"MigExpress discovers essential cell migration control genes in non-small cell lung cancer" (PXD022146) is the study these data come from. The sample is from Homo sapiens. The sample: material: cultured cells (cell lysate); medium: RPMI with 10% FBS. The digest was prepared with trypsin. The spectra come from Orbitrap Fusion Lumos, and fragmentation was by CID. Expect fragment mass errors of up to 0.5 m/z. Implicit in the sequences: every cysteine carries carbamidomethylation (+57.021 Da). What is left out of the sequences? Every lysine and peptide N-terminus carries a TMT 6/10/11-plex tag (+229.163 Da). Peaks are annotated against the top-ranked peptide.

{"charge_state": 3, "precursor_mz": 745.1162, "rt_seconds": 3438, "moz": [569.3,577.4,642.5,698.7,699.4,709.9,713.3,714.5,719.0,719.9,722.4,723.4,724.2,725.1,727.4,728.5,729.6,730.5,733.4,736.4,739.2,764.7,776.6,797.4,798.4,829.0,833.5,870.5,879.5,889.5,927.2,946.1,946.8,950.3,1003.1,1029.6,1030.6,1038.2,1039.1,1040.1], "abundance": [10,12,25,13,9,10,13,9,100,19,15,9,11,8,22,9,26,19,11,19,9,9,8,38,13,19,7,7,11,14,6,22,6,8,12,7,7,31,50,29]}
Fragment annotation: 569.3 (b3) | 577.4 (y5) | 642.5 (b7²⁺) | 719.0 (y10²⁺) | 739.2 (precursor-H2O³⁺) | 764.7 (b9²⁺) | 776.6 (y11²⁺) | 797.4 (b5) | 798.4 (b5 13C) | 829.0 (b10²⁺) | 870.5 (b11-H2O²⁺) | 879.5 (b11²⁺) | 889.5 (y13²⁺) | 927.2 (b12-H2O²⁺) | 946.1 (y14²⁺) | 950.3 (y8) | 1030.6 (b14²⁺)
ID: LLLLDKELMETLTSR - 0.99
Mods: only the fixed ones | Precursor mass error: +4.4 ppm | Matched intensity: 47% | Bonds covered: 10 of 14 | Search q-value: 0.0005 | Protein: Microtubule-actin cross-linking factor 1, isoforms 1/2/3/4/5 (MACF1, Q9UPN3) | Residues: 1986-2000 | Order not shown by the fragments: K6-E7, L8-M9, L12-S14